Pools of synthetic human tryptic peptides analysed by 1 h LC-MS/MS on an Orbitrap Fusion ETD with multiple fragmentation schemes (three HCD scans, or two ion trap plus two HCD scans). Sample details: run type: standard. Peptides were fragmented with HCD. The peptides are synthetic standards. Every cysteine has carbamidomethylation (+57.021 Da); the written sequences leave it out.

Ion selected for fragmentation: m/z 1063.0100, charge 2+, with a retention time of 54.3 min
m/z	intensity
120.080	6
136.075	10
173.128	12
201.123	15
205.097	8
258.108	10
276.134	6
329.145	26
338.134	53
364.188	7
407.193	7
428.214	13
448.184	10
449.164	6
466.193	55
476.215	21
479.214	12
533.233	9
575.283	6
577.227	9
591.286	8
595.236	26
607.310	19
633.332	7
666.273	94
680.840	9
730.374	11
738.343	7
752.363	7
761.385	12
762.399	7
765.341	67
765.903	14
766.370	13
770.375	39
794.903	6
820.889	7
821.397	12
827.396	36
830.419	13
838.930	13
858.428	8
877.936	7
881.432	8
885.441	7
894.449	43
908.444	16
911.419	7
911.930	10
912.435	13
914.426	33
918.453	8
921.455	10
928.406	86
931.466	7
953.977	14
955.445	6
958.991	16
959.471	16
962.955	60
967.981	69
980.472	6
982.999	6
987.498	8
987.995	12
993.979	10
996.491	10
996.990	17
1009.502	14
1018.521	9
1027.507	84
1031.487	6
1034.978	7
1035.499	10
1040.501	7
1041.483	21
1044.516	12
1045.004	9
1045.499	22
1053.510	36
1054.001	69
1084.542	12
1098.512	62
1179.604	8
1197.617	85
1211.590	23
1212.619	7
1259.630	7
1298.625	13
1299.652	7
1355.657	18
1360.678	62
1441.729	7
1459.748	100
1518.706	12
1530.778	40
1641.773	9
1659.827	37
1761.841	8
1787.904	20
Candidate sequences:
- SIYDKYGSLGLYVAEQFGD [99%]
Modifications: none
Error: +0.1 ppm
Share of listed intensity explained: 82%
Cleavages seen: 17 of 18
What each peak is:
120.080 → immonium F
136.075 → immonium Y
173.128 → a2
201.123 → b2
205.097 → int(FG)
258.108 → int(EQ)
276.134 → int(QF)
329.145 → int(AEQ)
338.134 → y3
364.188 → b3
407.193 → int(YDK)
428.214 → int(VAEQ)
448.184 → y4-H2O
449.164 → y4-NH3
466.193 → y4
476.215 → int(AEQF)
479.214 → b4
577.227 → y5-H2O
595.236 → y5
607.310 → b5
666.273 → y6
680.840 → b12²⁺
730.374 → b13²⁺
752.363 → b6-H2O
765.341 → y7
765.903 → b14²⁺
770.375 → b6
827.396 → b7
830.419 → b15²⁺
881.432 → y16²⁺
885.441 → b16-H2O²⁺
894.449 → b16²⁺
914.426 → b8
928.406 → y8
958.991 → b17-H2O²⁺
959.471 → b17-NH3²⁺
962.955 → y17²⁺
967.981 → b17²⁺
987.498 → b18-H2O²⁺
987.995 → b18-H2O²⁺ 13C
996.491 → b18²⁺
996.990 → b18²⁺ 13C
1009.502 → b9-H2O
1027.507 → b9
1041.483 → y9
1054.001 → p-H2O²⁺
1084.542 → b10
1098.512 → y10
1179.604 → b11-H2O
1197.617 → b11
1211.590 → y11
1298.625 → y12
1355.657 → y13
1360.678 → b12
1441.729 → b13-H2O
1459.748 → b13
1518.706 → y14
1530.778 → b14
1659.827 → b15
1761.841 → y16
1787.904 → b16